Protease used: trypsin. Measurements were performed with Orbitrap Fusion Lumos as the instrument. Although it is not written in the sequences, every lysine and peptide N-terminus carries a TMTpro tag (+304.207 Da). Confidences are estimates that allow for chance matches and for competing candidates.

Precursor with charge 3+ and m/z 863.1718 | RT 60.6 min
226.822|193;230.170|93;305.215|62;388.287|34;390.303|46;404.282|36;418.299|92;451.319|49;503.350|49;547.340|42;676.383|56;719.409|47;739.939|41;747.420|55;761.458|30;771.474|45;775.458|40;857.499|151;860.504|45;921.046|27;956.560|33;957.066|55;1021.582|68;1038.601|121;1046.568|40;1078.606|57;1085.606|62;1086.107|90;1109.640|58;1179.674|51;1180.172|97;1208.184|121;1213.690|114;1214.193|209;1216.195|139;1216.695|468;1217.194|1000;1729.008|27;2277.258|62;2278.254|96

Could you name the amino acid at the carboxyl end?
Lysine [K].

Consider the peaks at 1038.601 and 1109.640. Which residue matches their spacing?
The step is 71.039; alanine (A) has residue mass 71.037 and matches it.

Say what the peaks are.
y1 +K (451.319); y6 (1038.601); y7 +A (1109.640); y8++ +K (771.474); y11++ +LGE (921.046); y12++ +A (956.560); y14++ +EE (1085.606); b1 +I (418.299); b2 +E (547.340); b3 +E (676.383); b4 +A (747.420); b5 +L (860.504); b7 +GE (1046.568); b8++ +K (739.939); b9++ +A (775.458); y4-NH3 (761.458); y6-NH3 (1021.582); a1 (390.303); precursor-NH3+++ (857.499); whole tag (305.215); y12++ isotope (957.066); y14++ isotope (1086.107)

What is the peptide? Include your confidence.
{"IEEALGEKAPYNGRK": "99%"}